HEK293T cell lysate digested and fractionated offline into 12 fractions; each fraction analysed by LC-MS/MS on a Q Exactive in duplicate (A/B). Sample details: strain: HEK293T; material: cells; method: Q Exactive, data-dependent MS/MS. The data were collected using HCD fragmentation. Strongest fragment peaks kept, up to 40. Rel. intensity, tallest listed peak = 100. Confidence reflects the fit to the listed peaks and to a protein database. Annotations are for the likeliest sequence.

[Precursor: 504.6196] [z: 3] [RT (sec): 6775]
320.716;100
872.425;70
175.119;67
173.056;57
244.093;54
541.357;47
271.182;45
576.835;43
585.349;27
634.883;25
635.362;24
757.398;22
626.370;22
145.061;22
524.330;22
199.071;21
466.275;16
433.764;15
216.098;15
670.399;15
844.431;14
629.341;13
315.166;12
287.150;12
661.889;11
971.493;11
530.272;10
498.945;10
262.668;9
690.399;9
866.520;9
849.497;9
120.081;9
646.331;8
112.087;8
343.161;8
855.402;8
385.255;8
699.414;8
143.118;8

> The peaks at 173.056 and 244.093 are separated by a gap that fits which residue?
The spacing comes out at 71.037. That corresponds to alanine (A), residue mass 71.037.

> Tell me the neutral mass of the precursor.
M = (m/z − 1.00728) × 3 = 1510.837 Da.

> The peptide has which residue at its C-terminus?
That is arginine (R).

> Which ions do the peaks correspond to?
175.119 y1 | 541.357 y4 | 271.182 y4 2+ | 320.716 y5 2+ | 866.520 y7 | 433.764 y7 2+ | 585.349 y9 2+ | 634.883 y10 2+ | 670.399 y11 2+ | 466.275 y12 3+ | 173.056 b2 | 244.093 b3 | 343.161 b4 | 646.331 b6 | 872.425 b8 | 971.493 b9 | 524.330 y4-NH3 | 262.668 y4-NH3 2+ | 849.497 y7-NH3 | 576.835 y9-NH3 2+ | 626.370 y10-NH3 2+ | 661.889 y11-NH3 2+ | 690.399 y12-NH3 2+ | 855.402 b8-NH3 | 145.061 a2 | 216.098 a3 | 315.166 a4 | 844.431 a8 | 498.945 parent-NH3 3+ | 530.272 int FRPE | 112.087 imm(R-NH3) | 120.081 imm(F)

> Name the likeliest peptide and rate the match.
- N[Deamidated]GAVFRPEVPLRR (0.99)